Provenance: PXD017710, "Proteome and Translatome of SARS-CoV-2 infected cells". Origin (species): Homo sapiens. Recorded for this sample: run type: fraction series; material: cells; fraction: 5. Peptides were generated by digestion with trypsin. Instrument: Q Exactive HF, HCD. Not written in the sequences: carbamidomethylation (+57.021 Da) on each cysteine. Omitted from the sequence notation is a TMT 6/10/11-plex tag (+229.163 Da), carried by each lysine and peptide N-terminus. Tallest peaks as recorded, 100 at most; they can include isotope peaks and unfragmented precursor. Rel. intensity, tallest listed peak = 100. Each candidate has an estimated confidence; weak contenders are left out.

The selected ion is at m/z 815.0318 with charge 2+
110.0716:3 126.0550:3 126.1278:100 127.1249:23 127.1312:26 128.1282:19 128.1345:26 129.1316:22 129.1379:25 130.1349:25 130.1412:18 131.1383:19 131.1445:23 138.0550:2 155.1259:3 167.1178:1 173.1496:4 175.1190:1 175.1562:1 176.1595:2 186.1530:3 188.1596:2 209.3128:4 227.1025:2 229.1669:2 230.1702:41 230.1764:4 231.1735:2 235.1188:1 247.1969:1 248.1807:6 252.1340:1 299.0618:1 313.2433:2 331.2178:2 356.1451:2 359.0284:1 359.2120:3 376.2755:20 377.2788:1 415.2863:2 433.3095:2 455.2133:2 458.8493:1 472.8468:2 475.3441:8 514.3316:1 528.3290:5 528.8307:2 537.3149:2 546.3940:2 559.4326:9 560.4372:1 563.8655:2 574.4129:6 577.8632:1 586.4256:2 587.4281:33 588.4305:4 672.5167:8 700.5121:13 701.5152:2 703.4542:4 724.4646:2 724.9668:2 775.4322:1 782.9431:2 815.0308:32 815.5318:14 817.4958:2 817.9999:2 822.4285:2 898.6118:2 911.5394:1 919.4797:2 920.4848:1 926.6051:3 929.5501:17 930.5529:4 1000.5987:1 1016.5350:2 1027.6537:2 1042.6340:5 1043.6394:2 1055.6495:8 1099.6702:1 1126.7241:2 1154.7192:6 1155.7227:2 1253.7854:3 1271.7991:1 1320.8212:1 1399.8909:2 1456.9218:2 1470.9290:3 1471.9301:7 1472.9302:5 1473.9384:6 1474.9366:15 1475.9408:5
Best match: KLPEEVVK [almost certain]
Modified residues: only the fixed ones; Formula: C67[13C]12H136N13[15N]3O19; Monoisotopic mass: 1628.0481 Da; Precursor error: +0.6 ppm; Cleavages seen: 6 of 7; From protein: U5 small nuclear ribonucleoprotein 200 kDa helicase (SNRNP200, O75643)
Annotation: 126.1278 -> reporter ion | 230.1702 -> whole tag | 587.4281 -> b1 | 815.0308 -> precursor²⁺ | 127.1312 -> reporter ion | 128.1345 -> reporter ion | 130.1349 -> reporter ion | 129.1379 -> reporter ion | 127.1249 -> reporter ion | 131.1445 -> reporter ion | 129.1316 -> reporter ion | 376.2755 -> y1 | 128.1282 -> reporter ion | 131.1383 -> reporter ion | 130.1412 -> reporter ion | 929.5501 -> y6 | 815.5318 -> precursor²⁺ iso1 | 700.5121 -> b2 | 559.4326 -> a1 | 672.5167 -> a2 | 475.3441 -> y2 | 1055.6495 -> b5 | 1154.7192 -> b6 | 574.4129 -> y3 | 1042.6340 -> y7 | 528.3290 -> b5²⁺ | 930.5529 -> y6 iso1 | 703.4542 -> y4 | 588.4305 -> b1 iso1 | 926.6051 -> b4 | 1253.7854 -> b7 | 455.2133 -> internal PEEV | 1027.6537 -> a5 | 356.1451 -> internal PEE | 1043.6394 -> y7 iso1 | 227.1025 -> internal PE | 1126.7241 -> a6 | 231.1735 -> whole tag iso1 | 1155.7227 -> b6 iso1 | 701.5152 -> b2 iso1 | 528.8307 -> b5²⁺ iso1 | 898.6118 -> a4 | 577.8632 -> b6²⁺ | 560.4372 -> a1 iso1 | 911.5394 -> y6-H2O | 377.2788 -> y1 iso1